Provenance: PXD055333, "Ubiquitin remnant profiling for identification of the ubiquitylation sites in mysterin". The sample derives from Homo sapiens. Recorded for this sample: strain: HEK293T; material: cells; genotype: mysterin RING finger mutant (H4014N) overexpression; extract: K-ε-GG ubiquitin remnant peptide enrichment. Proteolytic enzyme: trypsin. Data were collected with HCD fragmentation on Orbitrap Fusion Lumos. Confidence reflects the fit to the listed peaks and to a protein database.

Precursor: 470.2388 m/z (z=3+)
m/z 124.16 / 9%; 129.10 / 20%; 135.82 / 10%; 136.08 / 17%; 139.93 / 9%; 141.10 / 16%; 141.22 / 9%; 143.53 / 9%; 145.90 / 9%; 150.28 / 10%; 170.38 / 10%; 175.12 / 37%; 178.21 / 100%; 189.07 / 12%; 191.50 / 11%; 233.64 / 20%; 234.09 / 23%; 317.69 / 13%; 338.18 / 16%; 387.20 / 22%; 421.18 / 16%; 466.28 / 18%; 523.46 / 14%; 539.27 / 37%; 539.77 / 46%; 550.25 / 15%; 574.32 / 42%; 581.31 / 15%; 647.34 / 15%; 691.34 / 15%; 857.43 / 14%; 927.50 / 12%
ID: C[Carbamidomethyl]TPK[GG]NLDYKR, 90%
PTMs: carbamidomethylation on C1 and a diglycine remnant of ubiquitin on K4 | Precursor mass error: +1.2 ppm | Matched intensity: 27% | Bond coverage: 4 of 9 | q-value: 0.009 | Source protein: Protein Mis18-alpha (MIS18A, Q9NYP9) | Position in protein: 154-163 | Protein's organism: Homo sapiens | Neutral mass: 1407.695 Da
Peak assignments:
136.08  immonium Y
175.12  y1
233.64  y3++
234.09  a2
466.28  y3
574.32  y8++
581.31  y4